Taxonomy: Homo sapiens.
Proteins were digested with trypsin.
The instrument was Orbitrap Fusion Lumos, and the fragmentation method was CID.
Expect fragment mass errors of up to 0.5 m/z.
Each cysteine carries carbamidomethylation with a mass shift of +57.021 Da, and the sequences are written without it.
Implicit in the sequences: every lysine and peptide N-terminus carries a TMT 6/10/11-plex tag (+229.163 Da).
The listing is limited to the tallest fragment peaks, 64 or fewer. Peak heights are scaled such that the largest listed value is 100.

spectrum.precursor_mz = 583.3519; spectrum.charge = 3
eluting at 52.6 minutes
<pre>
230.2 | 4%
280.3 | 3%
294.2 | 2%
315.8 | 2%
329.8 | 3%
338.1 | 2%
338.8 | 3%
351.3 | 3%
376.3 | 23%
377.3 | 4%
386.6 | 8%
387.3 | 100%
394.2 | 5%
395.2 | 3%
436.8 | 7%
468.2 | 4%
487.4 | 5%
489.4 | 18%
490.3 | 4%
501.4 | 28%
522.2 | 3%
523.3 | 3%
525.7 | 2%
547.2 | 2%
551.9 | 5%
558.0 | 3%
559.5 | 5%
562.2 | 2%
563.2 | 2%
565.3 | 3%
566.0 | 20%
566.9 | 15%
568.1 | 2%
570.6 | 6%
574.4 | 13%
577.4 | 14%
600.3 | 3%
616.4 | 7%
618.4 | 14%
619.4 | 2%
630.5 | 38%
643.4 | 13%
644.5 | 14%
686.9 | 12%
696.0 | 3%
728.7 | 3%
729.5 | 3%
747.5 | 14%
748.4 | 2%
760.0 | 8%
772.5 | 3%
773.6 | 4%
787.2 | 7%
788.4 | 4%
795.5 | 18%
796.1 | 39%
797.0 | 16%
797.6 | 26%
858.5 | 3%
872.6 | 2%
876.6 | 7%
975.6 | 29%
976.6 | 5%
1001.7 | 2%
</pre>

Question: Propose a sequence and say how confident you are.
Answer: KADVEEEIK - high, 99%

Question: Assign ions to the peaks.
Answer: y1 (376.3), y2 (489.4), y3 (618.4), y4 (747.5), y5 (876.6), y6 (975.6), b1++ (294.2), b3 (773.6), b3++ (387.3), b4 (872.6), b4++ (436.8), b5 (1001.7), b5++ (501.4), b6++ (566.0), b8++ (686.9), y5-H2O (858.5), a1 (559.5), a2 or b7++ (630.5), p-H2O+++ (577.4), y1 iso1 (377.3), y2 iso1 (490.3), y3 iso1 (619.4), y4 iso1 (748.4), y6 iso1 (976.6)

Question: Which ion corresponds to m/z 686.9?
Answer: You are looking at b8++ at m/z 686.9, which corresponds to the first 8 residues (KADVEEEI), charge 2+.

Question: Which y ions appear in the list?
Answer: y1, y2, y3, y4, y5 and y6.